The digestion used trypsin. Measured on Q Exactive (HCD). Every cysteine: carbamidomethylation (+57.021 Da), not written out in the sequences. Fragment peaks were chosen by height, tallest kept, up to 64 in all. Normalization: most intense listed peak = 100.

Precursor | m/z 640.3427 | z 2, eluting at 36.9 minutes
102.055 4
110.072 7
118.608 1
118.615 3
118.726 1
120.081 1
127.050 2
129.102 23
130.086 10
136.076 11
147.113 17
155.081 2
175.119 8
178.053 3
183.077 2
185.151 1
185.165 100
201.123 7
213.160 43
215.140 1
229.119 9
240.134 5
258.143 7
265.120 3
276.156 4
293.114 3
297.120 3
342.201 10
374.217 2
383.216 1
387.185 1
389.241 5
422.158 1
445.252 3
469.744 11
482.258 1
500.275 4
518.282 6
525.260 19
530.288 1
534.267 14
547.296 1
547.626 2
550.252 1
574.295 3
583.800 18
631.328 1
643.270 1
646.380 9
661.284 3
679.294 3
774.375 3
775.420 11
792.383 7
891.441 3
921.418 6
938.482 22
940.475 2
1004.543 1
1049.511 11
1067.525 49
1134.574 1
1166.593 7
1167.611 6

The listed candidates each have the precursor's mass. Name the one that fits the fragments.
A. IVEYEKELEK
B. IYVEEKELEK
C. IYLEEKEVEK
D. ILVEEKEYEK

A

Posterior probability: 99%
Ion assignments: imm. E (102.055) | y1-H2O+ (129.102) | y1-NH3+ (130.086) | imm. Y (136.076) | y1+ (147.113) | a2+ (185.165) | internal VE-CO (201.123) | b2+ (213.160) | internal VE (229.119) | y2-H2O+ (258.143) | internal EY-CO (265.120) | y2+ (276.156) | internal EY (293.114) | b3+ (342.201) | internal EKE (387.185) | y3+ (389.241) | internal EYE (422.158) | y7++ (469.744) | y4-H2O+ (500.275) | y4+ (518.282) | y8-H2O++ (525.260) | y8++ (534.267) | internal EYEK (550.252) | y9++ (583.800) | y5+ (646.380) | y6+ (775.420) | b7+ (891.441) | y7+ (938.482) | y8-H2O+ (1049.511) | y8+ (1067.525) | y9+ (1166.593)